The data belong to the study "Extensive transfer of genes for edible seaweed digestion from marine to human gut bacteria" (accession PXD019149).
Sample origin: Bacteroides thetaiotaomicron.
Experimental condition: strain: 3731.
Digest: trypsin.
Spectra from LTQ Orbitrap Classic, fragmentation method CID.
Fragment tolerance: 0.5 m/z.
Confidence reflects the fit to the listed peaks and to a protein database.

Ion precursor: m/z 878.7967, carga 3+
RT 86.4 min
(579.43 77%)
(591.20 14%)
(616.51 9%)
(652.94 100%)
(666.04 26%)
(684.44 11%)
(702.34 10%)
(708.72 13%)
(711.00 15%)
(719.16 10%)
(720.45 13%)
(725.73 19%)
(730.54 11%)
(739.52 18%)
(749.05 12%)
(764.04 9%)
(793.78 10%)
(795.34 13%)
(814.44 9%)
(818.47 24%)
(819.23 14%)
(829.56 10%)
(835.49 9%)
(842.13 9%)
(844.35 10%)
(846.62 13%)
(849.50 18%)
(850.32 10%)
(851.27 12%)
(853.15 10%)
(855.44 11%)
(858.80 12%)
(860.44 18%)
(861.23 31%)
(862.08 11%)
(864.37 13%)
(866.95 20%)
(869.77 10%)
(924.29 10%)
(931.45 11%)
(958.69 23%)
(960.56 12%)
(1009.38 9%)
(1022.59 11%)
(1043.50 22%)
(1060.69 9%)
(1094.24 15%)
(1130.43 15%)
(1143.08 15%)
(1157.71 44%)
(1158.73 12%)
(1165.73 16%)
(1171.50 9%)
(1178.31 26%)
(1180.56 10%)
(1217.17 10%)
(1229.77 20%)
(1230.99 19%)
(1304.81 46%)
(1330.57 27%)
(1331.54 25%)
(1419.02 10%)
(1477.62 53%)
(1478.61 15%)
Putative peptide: GNYTLGIQEQIIFPEINIDSITR
How sure: highly likely, 90%
Modified residues: none
Calculated mass: 2633.3701 Da
Precursor error: -0.7 ppm
Intensity explained: 44%
Bond coverage: 7 of 22
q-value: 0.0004
Organism: Bacteroides thetaiotaomicron
What each peak is:
591.20: y5
818.47: y7
931.45: y8
1060.69: y9
1157.71: y10
579.43: y10 2+
1304.81: y11
652.94: y11 2+
958.69: y16 2+
666.04: b12 2+
1477.62: b13
739.52: b13 2+
1022.59: b18 2+
702.34: b7-NH3
1043.50: y18 2+ or y9-NH3
1158.73: y10 M+1
1478.61: b13 M+1